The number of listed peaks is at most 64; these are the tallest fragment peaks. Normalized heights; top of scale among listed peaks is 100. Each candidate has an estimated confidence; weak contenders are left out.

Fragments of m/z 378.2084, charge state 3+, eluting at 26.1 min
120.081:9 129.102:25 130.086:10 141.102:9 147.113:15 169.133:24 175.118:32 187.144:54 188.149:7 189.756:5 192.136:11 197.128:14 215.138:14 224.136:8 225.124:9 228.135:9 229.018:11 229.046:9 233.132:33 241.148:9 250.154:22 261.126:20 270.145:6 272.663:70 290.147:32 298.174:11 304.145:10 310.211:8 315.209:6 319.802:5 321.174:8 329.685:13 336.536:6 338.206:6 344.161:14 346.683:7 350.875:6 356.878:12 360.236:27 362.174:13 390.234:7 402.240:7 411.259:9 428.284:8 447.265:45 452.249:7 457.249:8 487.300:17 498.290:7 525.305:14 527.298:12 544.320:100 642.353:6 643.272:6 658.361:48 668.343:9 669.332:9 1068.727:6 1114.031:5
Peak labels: 175.118 is y1, 187.144 is int(LT-CO), 188.149 is int(LT-CO) M+1, 197.128 is b2-CH4SO, 215.138 is int(LT), 224.136 is y3^2, 228.135 is int(IN), 233.132 is a2, 261.126 is b2, 272.663 is y4^2, 298.174 is b3-CH4SO, 321.174 is y5-NH3^2, 329.685 is y5^2, 344.161 is b3-H2O, 356.878 is precursor-CH4SO^3, 360.236 is y2, 362.174 is b3, 411.259 is b4-CH4SO, 447.265 is y3, 457.249 is b4-H2O, 525.305 is b5-CH4SO, 527.298 is y4-NH3, 544.320 is y4, 658.361 is y5, 668.343 is b6-H2O, 669.332 is b6-NH3
Top hit: M[Oxidation]LTINPSK[Carbamidomethyl]R
Confidence: fairly confident, 90%
Backbone bonds with an ion: 7 of 8 | Organism: Homo sapiens | Order not shown by the fragments: M1-L2

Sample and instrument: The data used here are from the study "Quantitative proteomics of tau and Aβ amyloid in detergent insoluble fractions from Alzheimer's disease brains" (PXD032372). Source organism: Homo sapiens. Experimental condition: material: frontal cortex; clinical group: Alzheimer's disease. Digestion enzyme: trypsin. Instrument: Orbitrap Eclipse, HCD.